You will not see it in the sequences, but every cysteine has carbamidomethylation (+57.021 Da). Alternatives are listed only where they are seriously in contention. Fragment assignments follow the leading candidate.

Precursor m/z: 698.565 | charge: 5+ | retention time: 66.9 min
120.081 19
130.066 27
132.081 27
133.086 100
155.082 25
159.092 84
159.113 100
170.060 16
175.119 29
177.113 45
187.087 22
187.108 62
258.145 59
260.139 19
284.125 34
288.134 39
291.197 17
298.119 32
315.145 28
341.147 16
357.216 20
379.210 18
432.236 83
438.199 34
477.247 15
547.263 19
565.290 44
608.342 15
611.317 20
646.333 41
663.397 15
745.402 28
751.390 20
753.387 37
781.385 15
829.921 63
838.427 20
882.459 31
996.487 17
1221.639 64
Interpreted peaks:
175.119 y1
432.236 y3
547.263 y4
646.333 y5
745.402 y6
882.459 y7
1221.639 y10
781.385 y14(2+)
829.921 y15(2+)
187.108 b2
258.145 b3
357.216 b4
159.113 a2
155.082 int(PG)
260.139 int(TW-CO)
284.125 int(PGE)
288.134 int(TW)
315.145 int(WQ)
341.147 int(GPGE)
438.199 int(PGPGE)
477.247 int(PLEH)
159.092 W immonium
ID: SVAVSSIAGSTELLVTWQPGPGEPLEHVVDWAR isolated at M+1 - high, 90%
Formula: C157H243N41O49 | Bonds covered: 12 of 32 | Protein's organism: Homo sapiens | Precursor neutral mass: 3487.789 Da (M+1 peak)

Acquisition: This one is from Homo sapiens. Protein cleavage by trypsin. Precursor fragmentation: HCD.